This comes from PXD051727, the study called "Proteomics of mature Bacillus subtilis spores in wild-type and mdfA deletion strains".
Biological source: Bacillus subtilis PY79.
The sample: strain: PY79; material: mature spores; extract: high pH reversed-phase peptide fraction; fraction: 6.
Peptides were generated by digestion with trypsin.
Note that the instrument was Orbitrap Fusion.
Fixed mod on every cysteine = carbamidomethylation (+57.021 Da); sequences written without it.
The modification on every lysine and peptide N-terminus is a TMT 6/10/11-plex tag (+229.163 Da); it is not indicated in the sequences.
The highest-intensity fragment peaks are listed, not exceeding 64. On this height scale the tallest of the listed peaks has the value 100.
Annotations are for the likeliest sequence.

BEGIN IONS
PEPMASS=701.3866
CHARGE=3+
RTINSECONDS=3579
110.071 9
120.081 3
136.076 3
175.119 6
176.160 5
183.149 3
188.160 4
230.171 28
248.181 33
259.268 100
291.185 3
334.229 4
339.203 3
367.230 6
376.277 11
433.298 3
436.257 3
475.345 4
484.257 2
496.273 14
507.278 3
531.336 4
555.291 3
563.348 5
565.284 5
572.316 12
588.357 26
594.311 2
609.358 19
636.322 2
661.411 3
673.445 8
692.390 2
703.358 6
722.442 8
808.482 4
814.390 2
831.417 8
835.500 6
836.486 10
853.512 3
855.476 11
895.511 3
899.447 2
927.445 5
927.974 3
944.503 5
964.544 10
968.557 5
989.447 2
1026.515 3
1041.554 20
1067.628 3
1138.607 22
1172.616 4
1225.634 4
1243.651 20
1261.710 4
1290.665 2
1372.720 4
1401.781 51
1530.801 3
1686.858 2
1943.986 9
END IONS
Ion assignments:
  175.119 y1
  572.316 y6
  703.358 y7
  831.417 y8
  944.503 y9
  1041.554 y10
  1138.607 y11
  367.230 b1
  496.273 b2
  609.358 b3
  722.442 b4
  836.486 b5
  964.544 b6
  555.291 y6-NH3
  814.390 y8-NH3
  339.203 int PIQ
  436.257 int QPPI
  110.071 H immonium
  230.171 tag ion
Matches:
1. HELLNQPPIQMPGGSVR [almost certain]
Modified residues: only the fixed ones | Theoretical neutral mass: 2101.1305 Da | Bonds covered: 12 of 16 | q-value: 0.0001 | Protein: Oxalate decarboxylase OxdD (oxdD, O34767) | Position in protein: 236-252 | Order not shown by the fragments: P12-V16